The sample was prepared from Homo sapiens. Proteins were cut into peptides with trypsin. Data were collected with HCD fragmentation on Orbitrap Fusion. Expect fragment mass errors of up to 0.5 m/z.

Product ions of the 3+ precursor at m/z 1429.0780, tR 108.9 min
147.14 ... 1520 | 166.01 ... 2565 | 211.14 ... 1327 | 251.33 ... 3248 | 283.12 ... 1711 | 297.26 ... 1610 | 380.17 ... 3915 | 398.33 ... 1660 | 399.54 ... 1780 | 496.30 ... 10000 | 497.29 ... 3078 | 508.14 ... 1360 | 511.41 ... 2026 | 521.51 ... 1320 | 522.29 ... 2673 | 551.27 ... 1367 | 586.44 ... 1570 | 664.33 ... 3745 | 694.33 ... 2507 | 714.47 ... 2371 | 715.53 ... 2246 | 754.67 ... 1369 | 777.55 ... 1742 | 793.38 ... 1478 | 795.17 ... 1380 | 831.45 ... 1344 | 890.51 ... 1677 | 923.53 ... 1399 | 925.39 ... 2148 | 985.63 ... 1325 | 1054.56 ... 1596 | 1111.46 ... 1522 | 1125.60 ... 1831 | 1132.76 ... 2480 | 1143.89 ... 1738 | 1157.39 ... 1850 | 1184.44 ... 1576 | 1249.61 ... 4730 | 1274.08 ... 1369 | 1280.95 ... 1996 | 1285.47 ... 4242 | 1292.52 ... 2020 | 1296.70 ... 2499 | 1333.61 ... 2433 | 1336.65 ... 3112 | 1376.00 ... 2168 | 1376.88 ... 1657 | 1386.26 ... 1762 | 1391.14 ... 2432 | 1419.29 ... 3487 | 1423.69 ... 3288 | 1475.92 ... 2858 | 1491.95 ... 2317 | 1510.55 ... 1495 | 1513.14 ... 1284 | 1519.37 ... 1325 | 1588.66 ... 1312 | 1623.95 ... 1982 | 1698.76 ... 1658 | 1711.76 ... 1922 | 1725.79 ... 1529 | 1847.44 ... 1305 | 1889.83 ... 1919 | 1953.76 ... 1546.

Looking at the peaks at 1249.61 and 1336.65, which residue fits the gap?
Subtraction gives 87.04, which matches the residue mass of serine (S) (87.03).

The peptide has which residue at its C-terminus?
Lysine, i.e. K.

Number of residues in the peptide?
It contains 37 residues.

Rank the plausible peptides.
LHEKGVLLEIEDLQVNQFKNVIFEISPTEEVGDFEVK - high

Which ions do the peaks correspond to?
y1 147.14
b2 251.33
b5^2 283.12
b3 380.17
y4 522.29
b6 664.33
y6 694.33
b7 777.55
y7 793.38
b8 890.51
b10 or y29^3 1132.76
y11 1249.61
b22^2 1280.95
y22^2 1285.47
y12 1336.65
y26^2 1513.14
y29^2 1698.76
y15 1725.79
y33^2 1889.83
y34^2 1953.76

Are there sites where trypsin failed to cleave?
2, namely after K4 and K19.